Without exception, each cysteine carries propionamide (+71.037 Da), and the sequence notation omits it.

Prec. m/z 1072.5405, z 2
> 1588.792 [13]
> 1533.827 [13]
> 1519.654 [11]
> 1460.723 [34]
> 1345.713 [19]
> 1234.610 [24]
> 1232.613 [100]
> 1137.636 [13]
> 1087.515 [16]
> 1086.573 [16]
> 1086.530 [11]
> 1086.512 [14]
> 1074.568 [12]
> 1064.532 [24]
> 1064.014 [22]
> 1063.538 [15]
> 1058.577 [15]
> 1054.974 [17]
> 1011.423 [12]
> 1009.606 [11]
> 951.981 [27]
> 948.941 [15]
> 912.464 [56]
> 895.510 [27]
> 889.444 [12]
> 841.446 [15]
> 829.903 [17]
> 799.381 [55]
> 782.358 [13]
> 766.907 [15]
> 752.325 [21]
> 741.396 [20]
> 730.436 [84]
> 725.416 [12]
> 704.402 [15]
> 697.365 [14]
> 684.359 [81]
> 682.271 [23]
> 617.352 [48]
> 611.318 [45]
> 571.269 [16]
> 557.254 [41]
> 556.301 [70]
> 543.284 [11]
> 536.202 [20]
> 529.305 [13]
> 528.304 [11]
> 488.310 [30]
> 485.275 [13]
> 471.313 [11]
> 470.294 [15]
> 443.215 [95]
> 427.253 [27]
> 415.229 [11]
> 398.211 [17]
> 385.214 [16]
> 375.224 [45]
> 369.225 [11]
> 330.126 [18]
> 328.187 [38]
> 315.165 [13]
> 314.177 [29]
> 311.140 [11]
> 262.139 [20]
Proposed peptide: IEAELQDICNDVLELLDK, high, 99%
Chemical formula: C92H154N22O34S
Mass error: -2.5 ppm
Cleavages seen: 12 of 17
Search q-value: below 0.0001
Protein: 14-3-3 protein beta/alpha (YWHAB, P31946)
Residues whose order the peaks leave open: I1-A3, N10-V12, D17-K18
Peak identities: y2 (262.139) | y3 (375.224) | y4 (488.310) | y5 (617.352) | y6 (730.436) | y9 (1058.577) | y10 (1232.613) | y11 (1345.713) | y12 (1460.723) | y13 (1588.792) | b3 (314.177) | b4 (443.215) | b5 (556.301) | b6 (684.359) | b7 (799.381) | b8 (912.464) | b9 (1086.512) | y4-H2O (470.294) | b7-NH3 (782.358) | a5 (528.304) | precursor-H2O²⁺ (1063.538) | precursor-NH3²⁺ (1064.014) | internal DVL (328.187) | b9 isotope (1087.515)

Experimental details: Sample organism: Homo sapiens. Proteolytic enzyme: trypsin. The peptides were measured on timsTOF Pro.